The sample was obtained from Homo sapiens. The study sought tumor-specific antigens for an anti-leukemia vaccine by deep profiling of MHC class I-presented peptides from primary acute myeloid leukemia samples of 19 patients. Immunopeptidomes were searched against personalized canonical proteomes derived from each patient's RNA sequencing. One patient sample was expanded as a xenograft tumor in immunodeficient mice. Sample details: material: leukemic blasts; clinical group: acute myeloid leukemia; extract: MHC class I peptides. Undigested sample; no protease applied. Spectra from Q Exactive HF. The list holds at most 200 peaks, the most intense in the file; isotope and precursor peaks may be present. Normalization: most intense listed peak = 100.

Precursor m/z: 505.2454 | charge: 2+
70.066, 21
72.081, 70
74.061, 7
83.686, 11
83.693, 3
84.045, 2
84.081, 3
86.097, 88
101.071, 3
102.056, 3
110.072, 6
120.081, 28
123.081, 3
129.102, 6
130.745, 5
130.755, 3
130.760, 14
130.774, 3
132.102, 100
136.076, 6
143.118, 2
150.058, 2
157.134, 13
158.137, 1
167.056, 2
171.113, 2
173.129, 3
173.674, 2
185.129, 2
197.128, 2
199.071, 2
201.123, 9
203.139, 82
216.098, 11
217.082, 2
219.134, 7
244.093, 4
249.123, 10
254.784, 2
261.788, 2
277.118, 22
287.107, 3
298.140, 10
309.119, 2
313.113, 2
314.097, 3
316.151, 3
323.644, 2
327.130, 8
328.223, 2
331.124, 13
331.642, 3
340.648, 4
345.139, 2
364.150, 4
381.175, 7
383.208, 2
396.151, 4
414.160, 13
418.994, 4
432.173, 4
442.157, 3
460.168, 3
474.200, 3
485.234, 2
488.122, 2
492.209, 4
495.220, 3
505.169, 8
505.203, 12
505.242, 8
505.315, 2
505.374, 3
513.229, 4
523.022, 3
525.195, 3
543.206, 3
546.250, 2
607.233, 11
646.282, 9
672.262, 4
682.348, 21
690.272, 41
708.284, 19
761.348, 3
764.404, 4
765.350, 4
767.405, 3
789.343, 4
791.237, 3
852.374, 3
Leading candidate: FESQDTVAL
Conf.: 99%
Alternatives: none
Mods: none
Elemental formula: C44H68N10O17
Calculated mass: 1008.4764 Da
Explained intensity: 69%
Bond coverage: 7 of 8
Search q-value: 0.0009
Source protein: DNA-dependent protein kinase catalytic subunit (PRKDC, P78527)
Protein positions: 1001-1009
Measured neutral mass: 1008.476 Da
Ions assigned: 72.081 [V immonium] | 74.061 [T immonium] | 84.045 [E-18 immonium] | 86.097 [L/I immonium] | 101.071 [Q immonium] | 102.056 [E immonium] | 120.081 [F immonium] | 132.102 [y1] | 143.118 [VA-28 internal] | 171.113 [VA internal] | 173.129 [TV-28 internal] | 185.129 [y2-18] | 199.071 [ES-18 internal] | 201.123 [TV internal] | 203.139 [y2] | 216.098 [SQ internal] | 217.082 [ES internal] | 244.093 [QD internal] | 249.123 [a2] | 277.118 [b2] | 298.140 [DTV-18 internal] | 313.113 [SQD-18 internal] | 316.151 [DTV internal] | 327.130 [ESQ-18 internal] | 331.124 [SQD internal] | 345.139 [ESQ internal] | 364.150 [b3] | 432.173 [SQDT internal] | 460.168 [ESQD internal] | 474.200 [b4-18] | 492.209 [b4] | 505.242 [precursor^2] | 607.233 [b5] | 690.272 [b6-18] | 708.284 [b6] | 789.343 [b7-18]